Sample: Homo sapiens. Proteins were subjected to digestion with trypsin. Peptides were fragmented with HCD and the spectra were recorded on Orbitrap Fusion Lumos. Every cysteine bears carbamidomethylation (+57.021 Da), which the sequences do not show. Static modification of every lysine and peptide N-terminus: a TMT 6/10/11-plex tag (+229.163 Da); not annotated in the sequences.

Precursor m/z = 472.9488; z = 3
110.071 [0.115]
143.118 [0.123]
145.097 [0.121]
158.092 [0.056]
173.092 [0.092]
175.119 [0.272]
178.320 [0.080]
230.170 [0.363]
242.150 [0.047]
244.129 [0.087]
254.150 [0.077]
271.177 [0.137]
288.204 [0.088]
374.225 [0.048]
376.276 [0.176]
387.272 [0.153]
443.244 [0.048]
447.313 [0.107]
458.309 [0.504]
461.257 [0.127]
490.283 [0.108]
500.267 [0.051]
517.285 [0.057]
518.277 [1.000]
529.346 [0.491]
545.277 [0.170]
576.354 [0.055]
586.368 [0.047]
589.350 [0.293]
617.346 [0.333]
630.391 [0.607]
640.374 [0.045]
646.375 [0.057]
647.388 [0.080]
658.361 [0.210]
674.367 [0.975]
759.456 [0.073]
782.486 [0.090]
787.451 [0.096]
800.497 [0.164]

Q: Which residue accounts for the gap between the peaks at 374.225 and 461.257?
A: Between the peaks lies a gap of 87.032, matching serine (S), for which the residue mass is 87.032.

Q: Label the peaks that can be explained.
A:
int(TA-CO): 145.10
y1-NH3: 158.09
int(TA): 173.09
y1: 175.12
cleaved tag: 230.17
int(AAV): 242.15
int(SGV): 244.13
y2-NH3: 271.18
y2: 288.20
b2: 374.23
y3: 387.27
b3-H2O: 443.24
y4: 458.31
b3: 461.26
a4: 490.28
b4-H2O: 500.27
b4: 518.28
y5: 529.35
a5: 589.35
b5: 617.35
y6: 630.39
a6: 646.38
b6: 674.37
a7: 759.46
y8-H2O: 782.49
b7: 787.45
y8: 800.50

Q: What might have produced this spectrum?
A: GSSGVGLTAAVLR (near certain)

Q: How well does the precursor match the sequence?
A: The calculated m/z is 472.9506, so the error is -3.8 ppm.

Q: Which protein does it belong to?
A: DNA replication licensing factor MCM7 (MCM7, P33993), residues 408 to 420.

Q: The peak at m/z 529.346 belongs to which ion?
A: The peak at m/z 529.346 belongs to y5, i.e. the last 5 residues (AAVLR), charge 1+.

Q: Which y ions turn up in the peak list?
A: y1, y2, y3, y4, y5, y6 and y8.